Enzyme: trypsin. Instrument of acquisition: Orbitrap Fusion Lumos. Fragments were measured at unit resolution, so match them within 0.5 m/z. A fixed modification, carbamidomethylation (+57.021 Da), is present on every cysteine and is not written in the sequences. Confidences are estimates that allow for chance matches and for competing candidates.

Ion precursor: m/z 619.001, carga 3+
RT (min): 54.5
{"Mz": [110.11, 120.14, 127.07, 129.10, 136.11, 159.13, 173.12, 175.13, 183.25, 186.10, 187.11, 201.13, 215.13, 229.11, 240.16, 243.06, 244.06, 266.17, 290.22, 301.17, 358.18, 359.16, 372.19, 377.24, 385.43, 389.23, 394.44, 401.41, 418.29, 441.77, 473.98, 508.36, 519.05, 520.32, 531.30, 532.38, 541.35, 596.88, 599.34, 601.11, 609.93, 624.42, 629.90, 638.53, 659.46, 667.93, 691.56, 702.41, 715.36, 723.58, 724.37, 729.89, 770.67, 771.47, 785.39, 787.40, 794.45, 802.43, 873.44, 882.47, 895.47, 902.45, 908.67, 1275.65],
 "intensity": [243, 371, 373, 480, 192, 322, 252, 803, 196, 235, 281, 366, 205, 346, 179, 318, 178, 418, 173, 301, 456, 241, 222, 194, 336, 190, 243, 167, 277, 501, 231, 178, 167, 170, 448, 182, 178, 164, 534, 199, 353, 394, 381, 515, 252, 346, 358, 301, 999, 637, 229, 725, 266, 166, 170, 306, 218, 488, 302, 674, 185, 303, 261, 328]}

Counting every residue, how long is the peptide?
19 residues long.

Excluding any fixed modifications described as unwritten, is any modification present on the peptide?
No modification to report.

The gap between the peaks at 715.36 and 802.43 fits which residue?
A residue mass of 87.03, that of serine (S), matches the observed gap of 87.07.

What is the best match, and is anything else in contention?
KVEIPGVATSASPSAEVGR
Match confidence: confident

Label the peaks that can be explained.
715.36: y7+, 175.13: y1+, 723.58: b7+, 802.43: y8+, 358.18: y7++, 531.30: y5+, 266.17: y5++, 624.42: b6+, 873.44: y9+, 794.45: b8+, 215.13: y2-NH3+, 895.47: b9+, 532.38: y5+ M+1, 785.39: y8-NH3+

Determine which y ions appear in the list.
y1, y5, y7, y8 and y9.